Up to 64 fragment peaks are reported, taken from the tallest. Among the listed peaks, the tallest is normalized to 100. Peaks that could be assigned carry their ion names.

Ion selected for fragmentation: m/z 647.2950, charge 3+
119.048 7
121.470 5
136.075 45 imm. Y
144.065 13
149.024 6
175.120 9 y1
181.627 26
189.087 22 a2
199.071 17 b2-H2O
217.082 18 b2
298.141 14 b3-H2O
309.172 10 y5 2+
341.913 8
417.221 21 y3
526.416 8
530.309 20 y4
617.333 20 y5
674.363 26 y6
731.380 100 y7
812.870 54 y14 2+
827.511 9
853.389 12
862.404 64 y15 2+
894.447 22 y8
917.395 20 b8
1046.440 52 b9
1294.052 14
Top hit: DTVNDRTDEYGGSLQNR
Conf.: high
Next best: none in contention
Modified residues: none | Theoretical neutral mass: 1938.8668 Da | Bonds covered: 10 of 16 | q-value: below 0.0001 | Protein match: 12-oxophytodienoate reductase 1 (OPR1, Q8LAH7) | Organism: Arabidopsis thaliana | Measured neutral mass: 1938.863 Da | Order taken from the database: D1-T2, N4-D8, Q15-N16

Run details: Taxonomy: Arabidopsis thaliana. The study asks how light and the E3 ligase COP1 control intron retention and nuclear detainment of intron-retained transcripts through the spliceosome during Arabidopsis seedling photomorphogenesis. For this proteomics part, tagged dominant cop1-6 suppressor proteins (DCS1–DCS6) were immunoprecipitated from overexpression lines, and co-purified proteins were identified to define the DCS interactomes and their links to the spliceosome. Conditions of this sample: genotype: DCS1 overexpression (YFP tag); treatment: immunoprecipitation bait DCS1 (YFP tag). The enzyme used for digestion was trypsin. Acquisition details: instrument Orbitrap Fusion, fragmentation HCD.